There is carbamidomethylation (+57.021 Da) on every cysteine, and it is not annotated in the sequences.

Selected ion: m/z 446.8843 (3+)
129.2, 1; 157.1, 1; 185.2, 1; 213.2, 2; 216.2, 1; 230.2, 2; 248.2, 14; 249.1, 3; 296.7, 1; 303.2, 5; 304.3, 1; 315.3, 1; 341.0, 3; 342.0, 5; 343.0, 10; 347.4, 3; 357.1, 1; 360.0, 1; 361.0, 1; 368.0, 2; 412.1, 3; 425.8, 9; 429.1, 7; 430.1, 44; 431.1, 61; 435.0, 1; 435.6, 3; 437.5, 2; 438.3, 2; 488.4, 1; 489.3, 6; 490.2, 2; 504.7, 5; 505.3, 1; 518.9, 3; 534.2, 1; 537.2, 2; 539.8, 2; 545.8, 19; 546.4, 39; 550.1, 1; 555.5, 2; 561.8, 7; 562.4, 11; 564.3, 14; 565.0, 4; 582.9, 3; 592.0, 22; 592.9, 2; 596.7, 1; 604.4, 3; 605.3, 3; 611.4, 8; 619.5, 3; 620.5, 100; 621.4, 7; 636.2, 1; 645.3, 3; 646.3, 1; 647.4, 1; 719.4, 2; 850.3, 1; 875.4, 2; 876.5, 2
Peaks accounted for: [(303.2, "y2"), (489.3, "y3"), (604.4, "y4"), (592.0, "y9(2+)"), (425.8, "b8(2+)"), (518.9, "b9(2+)"), (611.4, "y10-H2O(2+)"), (620.5, "y10(2+) or b6"), (490.2, "y3 isotope")]
Peptide call: VGGRYSDDWQR
Match probability: 0.99
Chemical formula: C57H83N19O19; Precursor error: +14.8 ppm; Intensity explained: 33%; Measured neutral mass: 1337.631 Da

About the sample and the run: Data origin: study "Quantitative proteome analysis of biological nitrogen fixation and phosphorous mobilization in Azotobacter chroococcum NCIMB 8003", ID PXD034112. Sample details: organism: Azotobacter chroococcum; strain: NCIMB 8003; material: cells. Proteins were digested with trypsin. Precursors were fragmented using CID; instrument: Orbitrap Fusion. Low-resolution MS/MS; allow 0.5 m/z on fragment masses.